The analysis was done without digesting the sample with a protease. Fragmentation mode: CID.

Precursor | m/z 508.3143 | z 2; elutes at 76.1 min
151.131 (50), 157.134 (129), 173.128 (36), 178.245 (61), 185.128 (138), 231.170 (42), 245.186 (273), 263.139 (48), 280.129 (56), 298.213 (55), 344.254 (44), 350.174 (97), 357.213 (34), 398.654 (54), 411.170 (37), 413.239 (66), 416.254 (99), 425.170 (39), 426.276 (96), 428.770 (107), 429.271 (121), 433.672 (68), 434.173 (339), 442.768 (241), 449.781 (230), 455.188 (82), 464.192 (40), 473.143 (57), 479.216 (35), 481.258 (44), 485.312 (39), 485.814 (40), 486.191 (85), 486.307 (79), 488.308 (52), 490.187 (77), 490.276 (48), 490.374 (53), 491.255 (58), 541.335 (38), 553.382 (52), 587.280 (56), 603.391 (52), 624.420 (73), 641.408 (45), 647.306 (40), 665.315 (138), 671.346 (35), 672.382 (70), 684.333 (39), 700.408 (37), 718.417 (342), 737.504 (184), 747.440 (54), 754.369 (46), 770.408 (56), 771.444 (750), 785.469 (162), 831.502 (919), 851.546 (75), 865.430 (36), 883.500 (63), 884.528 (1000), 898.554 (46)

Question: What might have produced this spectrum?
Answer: ALLDKMVLL [very high, 99%]

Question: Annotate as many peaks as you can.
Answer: 157.13: a2, 185.13: b2, 245.19: y2, 298.21: b3, 344.25: y3, 357.21: int LDK, 413.24: b4, 416.25: y7²⁺, 442.77: b8²⁺, 541.34: b5, 603.39: y5, 672.38: b6, 700.41: y6-H2O, 718.42: y6, 771.44: b7, 831.50: y7, 884.53: b8
Likely co-fragmented peptide: IRLGLALNF, 2+, precursor 508.82. Ions: 280.13: y2, 553.38: b5, 624.42: b6, 737.50: b7, 747.44: y7, 851.55: b8